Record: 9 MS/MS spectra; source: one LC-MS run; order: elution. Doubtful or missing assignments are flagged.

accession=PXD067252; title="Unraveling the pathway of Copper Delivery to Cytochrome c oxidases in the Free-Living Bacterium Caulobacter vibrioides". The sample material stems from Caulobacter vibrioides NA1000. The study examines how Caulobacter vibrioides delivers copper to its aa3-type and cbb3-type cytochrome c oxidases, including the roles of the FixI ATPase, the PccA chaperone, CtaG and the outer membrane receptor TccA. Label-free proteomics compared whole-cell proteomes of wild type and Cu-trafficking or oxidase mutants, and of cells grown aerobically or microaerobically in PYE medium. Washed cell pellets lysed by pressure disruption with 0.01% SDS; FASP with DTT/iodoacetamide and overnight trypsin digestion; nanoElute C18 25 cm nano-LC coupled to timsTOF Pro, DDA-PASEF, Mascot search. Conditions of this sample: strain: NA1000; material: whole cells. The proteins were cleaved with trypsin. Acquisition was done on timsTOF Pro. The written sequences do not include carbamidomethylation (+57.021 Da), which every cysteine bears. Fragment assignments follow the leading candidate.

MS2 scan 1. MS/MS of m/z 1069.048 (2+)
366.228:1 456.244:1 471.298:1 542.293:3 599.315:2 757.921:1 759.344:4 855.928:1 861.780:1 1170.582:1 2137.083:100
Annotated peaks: [(542.293, "y6"), (599.315, "y7"), (759.344, "y8"), (855.928, "y18++"), (2137.083, "precursor")]
Candidate sequences:
1. ALEIAAAGGHNLLFCGPPGSGK - 60%
Measured neutral mass: 2136.081 Da

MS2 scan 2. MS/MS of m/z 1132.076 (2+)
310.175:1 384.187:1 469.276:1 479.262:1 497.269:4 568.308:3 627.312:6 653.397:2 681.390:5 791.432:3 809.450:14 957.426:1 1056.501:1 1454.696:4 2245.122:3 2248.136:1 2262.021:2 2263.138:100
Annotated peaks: [(310.175, "y2"), (384.187, "b4"), (469.276, "a5"), (479.262, "b5-H2O"), (497.269, "b5"), (568.308, "b6"), (627.312, "y5"), (653.397, "a7"), (681.390, "b7"), (791.432, "b8-H2O"), (809.450, "b8"), (957.426, "y8"), (1056.501, "y9"), (1454.696, "y13"), (2263.138, "precursor")]
Candidate sequences:
1. APNTIALQPGMIVSNEPGYYK - 90%
Molecular formula: C102H159N25O31S
Calculated monoisotopic mass: 2262.1355 Da
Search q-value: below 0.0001
Species: Caulobacter vibrioides
Measured neutral mass: 2262.137 Da

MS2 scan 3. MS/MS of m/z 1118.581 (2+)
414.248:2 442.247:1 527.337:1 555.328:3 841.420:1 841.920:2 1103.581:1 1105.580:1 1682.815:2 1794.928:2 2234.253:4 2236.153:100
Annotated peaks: [(414.248, "a4"), (442.247, "b4"), (527.337, "a5"), (555.328, "b5"), (841.420, "y16++"), (841.920, "y16++ isotope"), (1103.581, "y10"), (1794.928, "y17"), (2236.153, "precursor")]
Candidate sequences:
1. AALWLPGTDHAGIATQMVVER - 60%
Measured neutral mass: 2235.147 Da

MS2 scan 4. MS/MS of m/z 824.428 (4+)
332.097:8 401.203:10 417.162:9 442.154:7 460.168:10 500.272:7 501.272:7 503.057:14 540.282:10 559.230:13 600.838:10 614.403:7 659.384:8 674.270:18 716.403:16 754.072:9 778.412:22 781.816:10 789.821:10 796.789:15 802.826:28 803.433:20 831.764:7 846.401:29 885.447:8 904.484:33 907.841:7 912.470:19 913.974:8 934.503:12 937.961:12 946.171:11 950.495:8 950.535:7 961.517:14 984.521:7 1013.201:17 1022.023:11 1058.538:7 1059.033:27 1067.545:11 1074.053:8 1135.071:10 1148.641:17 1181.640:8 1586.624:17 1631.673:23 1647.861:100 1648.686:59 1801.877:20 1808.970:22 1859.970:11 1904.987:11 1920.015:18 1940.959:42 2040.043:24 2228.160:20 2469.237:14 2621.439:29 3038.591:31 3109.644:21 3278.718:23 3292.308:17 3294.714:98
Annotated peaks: [(442.154, "b5-H2O"), (460.168, "b5"), (559.230, "b6"), (659.384, "y6"), (674.270, "b7"), (716.403, "y7"), (803.433, "y8"), (904.484, "y9"), (1013.201, "y28+++"), (1067.545, "y10"), (1647.861, "precursor++"), (2228.160, "b21"), (2621.439, "y24"), (3294.714, "precursor")]
Candidate sequences:
1. DAASDVDPHKPIQISDIAIQLYTSGTTGRPK - 90%
Molecular formula: C143H232N40O49
Calculated monoisotopic mass: 3293.6892 Da
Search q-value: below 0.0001
Species: Caulobacter vibrioides
Measured neutral mass: 3293.683 Da

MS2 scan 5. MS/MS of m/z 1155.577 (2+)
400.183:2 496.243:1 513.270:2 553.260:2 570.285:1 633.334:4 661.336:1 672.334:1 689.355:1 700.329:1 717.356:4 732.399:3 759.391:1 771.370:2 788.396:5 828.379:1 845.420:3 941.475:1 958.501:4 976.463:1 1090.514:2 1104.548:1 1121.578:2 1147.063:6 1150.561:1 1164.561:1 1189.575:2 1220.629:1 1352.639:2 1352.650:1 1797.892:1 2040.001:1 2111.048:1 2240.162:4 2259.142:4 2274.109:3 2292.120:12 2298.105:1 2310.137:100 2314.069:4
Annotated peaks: [(400.183, "b4"), (496.243, "b5-NH3"), (513.270, "b5"), (553.260, "b6-NH3"), (570.285, "b6"), (633.334, "y7"), (700.329, "b7-NH3"), (717.356, "b7"), (732.399, "y8"), (771.370, "b8-NH3"), (788.396, "b8"), (828.379, "b9-NH3"), (845.420, "b9"), (941.475, "b10-NH3"), (958.501, "b10"), (976.463, "y10"), (1090.514, "y11"), (1104.548, "b11-NH3"), (1121.578, "b11"), (1147.063, "precursor-NH3++"), (1189.575, "y12"), (1220.629, "b12"), (1352.639, "y13"), (1797.892, "y18"), (2040.001, "y20"), (2111.048, "y21"), (2310.137, "precursor")]
Candidate sequences:
1. QAAELGFAGIYVNEDVGGSGLSR - 99%
Molecular formula: C100H156N28O35
Calculated monoisotopic mass: 2309.1288 Da
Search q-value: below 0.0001
Species: Caulobacter vibrioides
Measured neutral mass: 2309.139 Da

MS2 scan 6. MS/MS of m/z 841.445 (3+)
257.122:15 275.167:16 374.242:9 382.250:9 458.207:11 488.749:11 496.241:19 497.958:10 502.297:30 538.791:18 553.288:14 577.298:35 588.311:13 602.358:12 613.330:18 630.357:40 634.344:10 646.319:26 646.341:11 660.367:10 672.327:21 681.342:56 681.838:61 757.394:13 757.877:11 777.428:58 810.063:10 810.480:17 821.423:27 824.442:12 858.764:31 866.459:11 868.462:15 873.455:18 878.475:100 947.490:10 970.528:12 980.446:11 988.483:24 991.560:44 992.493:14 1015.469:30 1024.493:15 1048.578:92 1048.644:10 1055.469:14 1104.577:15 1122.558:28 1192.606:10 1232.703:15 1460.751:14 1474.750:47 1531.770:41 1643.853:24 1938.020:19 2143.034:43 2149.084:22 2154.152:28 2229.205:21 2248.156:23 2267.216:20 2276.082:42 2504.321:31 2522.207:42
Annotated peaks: [(257.122, "internal-QQ"), (275.167, "y2"), (374.242, "y3"), (496.241, "b9++"), (502.297, "y4"), (577.298, "b5"), (588.311, "b11++"), (613.330, "y5-NH3"), (630.357, "y5"), (646.319, "b6-H2O"), (672.327, "b13-H2O++"), (681.342, "b13++"), (681.838, "b13++ isotope"), (757.394, "b15-H2O++"), (757.877, "b15-NH3++"), (777.428, "y6"), (873.455, "b17++"), (878.475, "y7"), (991.560, "y8"), (1048.578, "y9"), (1104.577, "b10"), (1232.703, "y11"), (1474.750, "b14"), (1531.770, "b15"), (2149.084, "b20"), (2248.156, "b21")]
Candidate sequences:
1. KDLGYSQQALADALGLTFQQVQK - 99%
Molecular formula: C112H180N30O36
Calculated monoisotopic mass: 2521.3177 Da
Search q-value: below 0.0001
Species: Caulobacter vibrioides
Measured neutral mass: 2521.313 Da

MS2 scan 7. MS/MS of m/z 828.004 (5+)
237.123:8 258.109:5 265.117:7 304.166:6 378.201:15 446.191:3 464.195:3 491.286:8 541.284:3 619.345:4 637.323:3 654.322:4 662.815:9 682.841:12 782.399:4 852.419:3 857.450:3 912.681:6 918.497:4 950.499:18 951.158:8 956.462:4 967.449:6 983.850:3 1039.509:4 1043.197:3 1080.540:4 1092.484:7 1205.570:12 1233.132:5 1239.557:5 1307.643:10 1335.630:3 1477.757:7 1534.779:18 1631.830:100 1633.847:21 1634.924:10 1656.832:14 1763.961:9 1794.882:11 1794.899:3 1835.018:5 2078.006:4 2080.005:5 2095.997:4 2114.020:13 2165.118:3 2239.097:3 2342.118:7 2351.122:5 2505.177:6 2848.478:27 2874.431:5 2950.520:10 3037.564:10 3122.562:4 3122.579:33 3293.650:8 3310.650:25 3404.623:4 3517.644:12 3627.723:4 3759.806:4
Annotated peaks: [(237.123, "a2"), (265.117, "b2"), (378.201, "b3"), (491.286, "b4"), (541.284, "y9++"), (619.345, "b5"), (637.323, "y17+++"), (654.322, "y11++"), (682.841, "y12++"), (857.450, "y7"), (1307.643, "y11"), (1477.757, "y13"), (1534.779, "y14"), (1631.830, "y15"), (1794.899, "y16"), (2080.005, "y19"), (2095.997, "b20-H2O"), (2114.020, "b20"), (2342.118, "b22"), (2505.177, "b23"), (2874.431, "y27"), (3517.644, "y33"), (3627.723, "y34-H2O")]
Candidate sequences:
1. TYLLQDDDGQIIDAHSISAGLDYPGIGPEHSFLHDIGR - 90%
Molecular formula: C183H275N49O61
Calculated monoisotopic mass: 4134.9923 Da
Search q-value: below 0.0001
Species: Caulobacter vibrioides
Measured neutral mass: 4134.984 Da
Probably co-isolated: STSSTPSAKPMAEMAAEFGLKPAEYDVVLKR (4+, m/z 828.67): b5 464.195, y14 1634.924, y15 1763.961, y16 1835.018, y26 2848.478

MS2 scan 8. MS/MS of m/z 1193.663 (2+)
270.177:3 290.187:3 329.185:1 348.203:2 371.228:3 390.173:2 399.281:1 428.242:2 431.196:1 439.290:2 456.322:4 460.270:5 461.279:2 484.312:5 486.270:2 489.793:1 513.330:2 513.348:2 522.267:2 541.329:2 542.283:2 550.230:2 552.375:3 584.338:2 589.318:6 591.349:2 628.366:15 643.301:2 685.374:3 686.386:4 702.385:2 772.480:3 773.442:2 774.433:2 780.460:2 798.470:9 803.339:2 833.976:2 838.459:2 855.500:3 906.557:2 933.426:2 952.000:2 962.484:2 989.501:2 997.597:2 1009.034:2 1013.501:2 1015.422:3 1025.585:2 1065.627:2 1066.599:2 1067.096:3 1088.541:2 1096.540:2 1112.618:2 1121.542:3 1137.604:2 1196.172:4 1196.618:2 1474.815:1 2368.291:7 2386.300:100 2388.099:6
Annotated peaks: [(329.185, "y3-H2O"), (371.228, "b4"), (460.270, "y4"), (484.312, "b5"), (541.329, "b6"), (589.318, "y5"), (628.366, "b7"), (685.374, "y6-NH3"), (773.442, "y7"), (780.460, "b9-H2O"), (798.470, "b9"), (855.500, "b10"), (952.000, "y20++"), (989.501, "y9"), (997.597, "a12"), (1025.585, "b12"), (1112.618, "b13"), (1474.815, "y14"), (2386.300, "precursor")]
Candidate sequences:
1. TGVILGSGIGGLSTIADTALELEAK - 99%
Molecular formula: C104H180N26O37
Calculated monoisotopic mass: 2385.3003 Da
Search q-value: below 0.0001
Species: Caulobacter vibrioides
Measured neutral mass: 2385.311 Da

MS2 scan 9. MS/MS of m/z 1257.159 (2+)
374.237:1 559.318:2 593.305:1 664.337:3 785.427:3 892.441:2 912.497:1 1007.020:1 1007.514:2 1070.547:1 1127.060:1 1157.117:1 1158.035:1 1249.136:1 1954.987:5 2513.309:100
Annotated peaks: [(374.237, "b3"), (559.318, "b5"), (593.305, "y5"), (664.337, "y6"), (892.441, "y8"), (912.497, "b10"), (1070.547, "y24++"), (1127.060, "y25++"), (1954.987, "y22"), (2513.309, "precursor")]
Candidate sequences:
1. IFLQGPGAGAGPTAAAVAADIADVMTK - 90%
Molecular formula: C111H181N29O35S
Calculated monoisotopic mass: 2512.2996 Da
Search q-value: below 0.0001
Species: Caulobacter vibrioides
Measured neutral mass: 2512.303 Da